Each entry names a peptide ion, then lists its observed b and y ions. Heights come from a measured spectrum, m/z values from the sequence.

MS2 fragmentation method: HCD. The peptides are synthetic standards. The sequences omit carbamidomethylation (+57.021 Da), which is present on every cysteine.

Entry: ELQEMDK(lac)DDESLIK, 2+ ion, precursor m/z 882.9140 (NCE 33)
| 1522.694 | 0.077 | y12
| 1394.635 | 0.554 | y11
| 1265.593 | 0.837 | y10
| 1134.552 | 1.000 | y9
| 1019.526 | 0.566 | y8
| 819.409 | 0.729 | y7
| 704.383 | 0.362 | y6
| 633.300 | 0.021 | y10 2+
| 631.276 | 0.037 | b5
| 589.356 | 0.292 | y5
| 510.266 | 0.060 | y8 2+
| 500.235 | 0.142 | b4
| 460.313 | 0.501 | y4
| 373.281 | 0.193 | y3
| 371.193 | 0.286 | b3
| 260.197 | 0.386 | y2
| 243.134 | 0.178 | b2
| 147.113 | 0.458 | y1

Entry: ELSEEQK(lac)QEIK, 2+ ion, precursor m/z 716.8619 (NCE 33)
| 1286.611 | 0.046 | b10
| 1190.590 | 1.000 | y9
| 1103.558 | 0.330 | y8
| 974.515 | 0.767 | y7
| 845.473 | 0.445 | y6
| 717.414 | 0.403 | y5
| 716.310 | 0.156 | b6
| 587.267 | 0.109 | b9 2+
| 517.298 | 0.427 | y4
| 459.209 | 0.103 | b4
| 389.239 | 0.193 | y3
| 359.211 | 0.173 | y5 2+
| 330.166 | 0.285 | b3
| 260.197 | 0.517 | y2
| 243.134 | 0.317 | b2
| 147.113 | 0.685 | y1

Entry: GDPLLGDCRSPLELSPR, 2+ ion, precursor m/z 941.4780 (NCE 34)
| 1707.837 | 0.072 | b16
| 1610.784 | 0.251 | b15
| 1410.668 | 0.593 | b13
| 1281.626 | 0.056 | b12
| 1168.542 | 0.156 | b11
| 714.414 | 0.040 | y6
| 601.330 | 0.078 | y5
| 584.774 | 0.138 | b11 2+
| 472.288 | 1.000 | y4
| 272.172 | 0.607 | y2
| 175.119 | 0.560 | y1
| 173.056 | 0.037 | b2

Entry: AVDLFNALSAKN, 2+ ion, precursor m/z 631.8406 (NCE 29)
| 1092.568 | 0.880 | y10
| 977.541 | 0.250 | y9
| 864.457 | 0.600 | y8
| 717.389 | 0.320 | y7
| 603.346 | 0.200 | y6
| 532.309 | 0.170 | y5
| 419.225 | 0.440 | y4
| 399.224 | 0.130 | b4
| 332.193 | 0.150 | y3
| 286.140 | 1.000 | b3
| 261.156 | 0.210 | y2
| 171.113 | 0.510 | b2

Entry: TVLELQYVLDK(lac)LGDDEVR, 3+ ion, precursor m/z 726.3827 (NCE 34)
| 1493.748 | 0.047 | y12
| 1231.616 | 0.222 | y10
| 1118.532 | 0.300 | y9
| 1003.505 | 0.182 | y8
| 946.524 | 0.036 | b8
| 847.456 | 0.134 | b7
| 803.389 | 0.502 | y7
| 690.305 | 1.000 | y6
| 684.393 | 0.065 | b6
| 633.284 | 0.093 | y5
| 556.334 | 0.066 | b5
| 518.257 | 0.195 | y4
| 443.250 | 0.193 | b4
| 403.230 | 0.152 | y3
| 314.207 | 0.115 | b3
| 274.187 | 0.147 | y2
| 201.123 | 0.253 | b2
| 175.119 | 0.162 | y1

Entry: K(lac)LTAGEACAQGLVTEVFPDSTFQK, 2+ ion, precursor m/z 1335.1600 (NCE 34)
| 1298.626 | 0.126 | y11
| 1197.579 | 0.149 | y10
| 1068.536 | 0.112 | y9
| 969.468 | 0.431 | y8
| 822.399 | 1.000 | y7
| 610.320 | 0.333 | y5
| 523.287 | 0.098 | y4
| 422.240 | 0.123 | y3
| 415.255 | 0.205 | b3
| 314.207 | 0.214 | b2
| 147.113 | 0.121 | y1

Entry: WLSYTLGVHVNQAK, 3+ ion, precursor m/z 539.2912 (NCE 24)
| 1066.600 | 0.010 | y10
| 965.553 | 0.020 | y9
| 852.469 | 0.060 | y8
| 795.447 | 0.010 | y7
| 715.394 | 0.250 | y13 2+
| 696.379 | 0.060 | y6
| 658.852 | 1.000 | y12 2+
| 615.336 | 0.130 | y11 2+
| 559.320 | 0.030 | y5
| 533.804 | 0.120 | y10 2+
| 483.280 | 0.040 | y9 2+
| 460.251 | 0.030 | y4
| 426.738 | 0.030 | y8 2+
| 387.203 | 0.030 | b3
| 348.693 | 0.030 | y6 2+
| 300.171 | 0.130 | b2
| 218.150 | 0.010 | y2
| 147.113 | 0.020 | y1

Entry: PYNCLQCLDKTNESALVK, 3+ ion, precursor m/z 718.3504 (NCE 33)
| 1377.704 | 0.297 | y12
| 1217.674 | 0.189 | y11
| 1164.481 | 0.243 | b9
| 1104.589 | 0.487 | y10
| 1028.495 | 0.648 | y17 2+
| 989.563 | 0.324 | y9
| 946.964 | 1.000 | y16 2+
| 936.370 | 0.081 | b7
| 889.942 | 0.459 | y15 2+
| 861.468 | 0.729 | y8
| 809.927 | 0.378 | y14 2+
| 776.340 | 0.378 | b6
| 760.420 | 0.216 | y7
| 753.385 | 0.216 | y13 2+
| 689.356 | 0.216 | y12 2+
| 648.281 | 0.243 | b5
| 646.377 | 0.081 | y6
| 609.340 | 0.054 | y11 2+
| 552.798 | 0.054 | y10 2+
| 535.197 | 0.378 | b4
| 517.334 | 0.297 | y5
| 495.285 | 0.162 | y9 2+
| 430.302 | 0.189 | y4
| 375.166 | 0.567 | b3
| 359.265 | 0.297 | y3
| 261.123 | 0.757 | b2
| 246.181 | 0.703 | y2
| 147.113 | 1.000 | y1

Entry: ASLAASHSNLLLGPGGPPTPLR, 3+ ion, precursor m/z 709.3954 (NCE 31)
| 1446.770 | 0.040 | b16
| 1235.674 | 0.220 | b13
| 1178.653 | 0.260 | b12
| 1174.694 | 0.030 | y12
| 1065.569 | 0.570 | b11
| 1061.610 | 0.410 | y11
| 984.555 | 0.020 | y20 2+
| 952.485 | 0.890 | b10
| 948.526 | 1.000 | y10
| 892.494 | 0.410 | y18 2+
| 891.505 | 0.940 | y9
| 839.401 | 0.330 | b9
| 794.452 | 0.570 | y8
| 737.430 | 0.380 | y7
| 725.358 | 0.100 | b8
| 680.409 | 0.910 | y6
| 638.326 | 0.080 | b7
| 589.830 | 0.020 | b12 2+
| 583.356 | 0.410 | y5
| 533.288 | 0.050 | b11 2+
| 531.309 | 0.020 | y11 2+
| 486.303 | 0.060 | y4
| 476.746 | 0.120 | b10 2+
| 474.767 | 0.300 | y10 2+
| 446.256 | 0.890 | y9 2+
| 420.204 | 0.050 | b9 2+
| 385.256 | 0.170 | y3
| 369.219 | 0.030 | y7 2+
| 343.198 | 0.040 | b4
| 340.708 | 0.610 | y6 2+
| 292.182 | 0.060 | y5 2+
| 175.119 | 0.130 | y1
| 159.076 | 0.030 | b2

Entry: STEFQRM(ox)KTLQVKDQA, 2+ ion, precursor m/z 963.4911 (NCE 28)
| 1465.747 | 0.154 | b12
| 1366.678 | 0.154 | b11
| 1238.620 | 0.154 | b10
| 1125.536 | 0.077 | b9
| 1024.488 | 0.115 | b8
| 918.967 | 0.731 | b15 2+
| 902.494 | 0.115 | y8
| 869.451 | 0.038 | y14 2+
| 854.938 | 1.000 | b14 2+
| 804.930 | 0.115 | y13 2+
| 801.446 | 0.115 | y7
| 797.424 | 0.731 | b13 2+
| 749.358 | 0.077 | b6
| 733.377 | 0.192 | b12 2+
| 688.362 | 0.154 | y6
| 683.843 | 0.077 | b11 2+
| 560.304 | 0.269 | y5
| 461.235 | 0.461 | y4